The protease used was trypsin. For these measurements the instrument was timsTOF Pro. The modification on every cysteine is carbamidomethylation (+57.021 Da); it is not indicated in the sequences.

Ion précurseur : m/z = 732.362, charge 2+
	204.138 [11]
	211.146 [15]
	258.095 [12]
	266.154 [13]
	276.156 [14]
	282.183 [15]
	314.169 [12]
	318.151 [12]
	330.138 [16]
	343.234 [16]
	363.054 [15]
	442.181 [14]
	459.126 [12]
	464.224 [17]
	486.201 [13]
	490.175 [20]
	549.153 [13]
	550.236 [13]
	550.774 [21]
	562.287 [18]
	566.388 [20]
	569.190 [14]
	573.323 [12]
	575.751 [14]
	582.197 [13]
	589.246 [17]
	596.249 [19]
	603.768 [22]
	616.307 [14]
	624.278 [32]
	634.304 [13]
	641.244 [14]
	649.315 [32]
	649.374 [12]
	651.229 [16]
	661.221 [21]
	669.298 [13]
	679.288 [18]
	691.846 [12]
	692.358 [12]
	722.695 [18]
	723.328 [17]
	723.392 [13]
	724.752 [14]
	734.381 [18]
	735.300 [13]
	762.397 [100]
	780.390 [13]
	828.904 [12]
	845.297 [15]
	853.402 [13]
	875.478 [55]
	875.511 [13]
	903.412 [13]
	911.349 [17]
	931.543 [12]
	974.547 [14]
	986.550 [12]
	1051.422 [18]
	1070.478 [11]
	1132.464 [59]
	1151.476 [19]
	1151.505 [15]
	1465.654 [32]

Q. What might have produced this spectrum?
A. SQNCVILSEATGGK (secure)

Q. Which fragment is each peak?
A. 204.138 -> y2 | 330.138 -> b3 | 490.175 -> b4 | 562.287 -> y6 | 589.246 -> b5 | 616.307 -> y12-NH3²⁺ | 649.315 -> y7 | 762.397 -> y8 | 875.478 -> y9 | 974.547 -> y10

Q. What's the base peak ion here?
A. mz=762.397; ion=y8; description=the last 8 residues (LSEATGGK), charge 1+